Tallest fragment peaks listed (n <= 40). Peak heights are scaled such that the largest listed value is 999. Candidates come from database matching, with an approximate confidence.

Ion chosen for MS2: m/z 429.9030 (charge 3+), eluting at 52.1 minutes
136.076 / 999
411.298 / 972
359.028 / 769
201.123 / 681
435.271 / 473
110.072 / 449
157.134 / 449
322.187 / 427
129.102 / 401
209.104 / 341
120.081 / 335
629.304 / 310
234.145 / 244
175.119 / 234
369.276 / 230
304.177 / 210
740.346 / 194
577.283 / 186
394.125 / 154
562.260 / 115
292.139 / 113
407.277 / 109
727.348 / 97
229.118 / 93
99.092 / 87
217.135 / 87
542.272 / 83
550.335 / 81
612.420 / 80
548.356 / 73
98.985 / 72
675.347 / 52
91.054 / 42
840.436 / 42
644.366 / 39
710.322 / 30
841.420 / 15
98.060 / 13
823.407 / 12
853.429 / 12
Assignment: HALIIYDDLSK, 0.99
Formula: C59H94N14O18
Calculated mass: 1286.6871 Da
Intensity explained: 56%
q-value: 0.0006
Order taken from the database: H1-A2, D7-L9, S10-K11
Fragment assignments: immonium H (110.07), y1-H2O (129.10), immonium Y (136.08), b2 (209.10), y2 (234.15), b3-H2O (304.18), b3 (322.19), int YDD (394.13), a4 (407.28), int ALII (411.30), b4 (435.27), b5 (548.36), y5 (577.28), y6 (740.35), y7 (853.43)

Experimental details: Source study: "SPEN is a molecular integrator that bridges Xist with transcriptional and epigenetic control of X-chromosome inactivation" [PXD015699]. Organism(s): Mus musculus. Recorded for this sample: material: nuclear extract; extract: GFP-trap immunoprecipitate. The digestion used trypsin. How were the spectra acquired? On Q Exactive HF-X, using HCD.